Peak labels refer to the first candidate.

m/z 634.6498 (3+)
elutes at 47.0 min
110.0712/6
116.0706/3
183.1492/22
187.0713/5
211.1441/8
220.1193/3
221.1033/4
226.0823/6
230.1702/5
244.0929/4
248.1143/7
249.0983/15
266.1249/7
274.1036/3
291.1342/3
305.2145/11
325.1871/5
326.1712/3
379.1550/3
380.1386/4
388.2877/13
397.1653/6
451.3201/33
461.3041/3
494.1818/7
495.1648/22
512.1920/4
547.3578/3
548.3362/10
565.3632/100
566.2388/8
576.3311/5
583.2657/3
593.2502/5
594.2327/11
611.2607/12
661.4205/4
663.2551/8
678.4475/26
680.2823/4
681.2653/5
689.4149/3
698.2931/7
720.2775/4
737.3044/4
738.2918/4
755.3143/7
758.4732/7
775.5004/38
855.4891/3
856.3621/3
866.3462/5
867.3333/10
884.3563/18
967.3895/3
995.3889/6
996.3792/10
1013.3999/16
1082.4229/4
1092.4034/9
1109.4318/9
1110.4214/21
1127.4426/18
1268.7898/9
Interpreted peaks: 451.3201 (y1), 565.3632 (y2), 678.4475 (y3), 775.5004 (y4), 266.1249 (b2), 397.1653 (b3), 512.1920 (b4), 611.2607 (b5), 698.2931 (b6), 755.3143 (b7), 884.3563 (b8), 1013.3999 (b9), 1127.4426 (b10), 548.3362 (y2-NH3), 661.4205 (y3-NH3), 758.4732 (y4-NH3), 248.1143 (b2-H2O), 249.0983 (b2-NH3), 379.1550 (b3-H2O), 380.1386 (b3-NH3), 494.1818 (b4-H2O), 495.1648 (b4-NH3), 593.2502 (b5-H2O), 594.2327 (b5-NH3), 680.2823 (b6-H2O), 681.2653 (b6-NH3), 737.3044 (b7-H2O), 738.2918 (b7-NH3), 866.3462 (b8-H2O), 867.3333 (b8-NH3), 995.3889 (b9-H2O), 996.3792 (b9-NH3), 1109.4318 (b10-H2O), 1110.4214 (b10-NH3), 583.2657 (a5), 856.3621 (a8), 183.1492 (int. PL-CO), 187.0713 (int. GE), 211.1441 (int. PL), 226.0823 (int. EN-H2O), 244.0929 (int. EN), 274.1036 (int. SGE), 325.1871 (int. NPL), 110.0712 (imm H), 305.2145 (tag ion)
Candidate: QHMDVSGEENPLNK[TMTpro]
Assignment confidence: confident
Alternative assignments: -
Modified residues: a TMTpro tag on K14
Calculated mass: 1900.9274 Da
Error: +0.1 ppm
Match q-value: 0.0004
Protein match: Aminopeptidase B (Rnpep, O09175)
Location: 381-394
Stretches of unproven order: Q1-H2

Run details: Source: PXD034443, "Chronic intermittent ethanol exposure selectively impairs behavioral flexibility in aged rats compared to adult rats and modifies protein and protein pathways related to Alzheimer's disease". Sample species: Rattus norvegicus. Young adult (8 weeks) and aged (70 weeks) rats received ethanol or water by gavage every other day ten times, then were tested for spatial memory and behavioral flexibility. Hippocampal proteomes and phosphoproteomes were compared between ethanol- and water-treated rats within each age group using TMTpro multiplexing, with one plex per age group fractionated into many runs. Recorded for this sample: material: hippocampus; time: young adult (8 weeks old at start); tmt mix: ethanol gavage and water gavage rats; fraction: 8. Digestion protease: trypsin. Spectra were acquired on Q Exactive HF.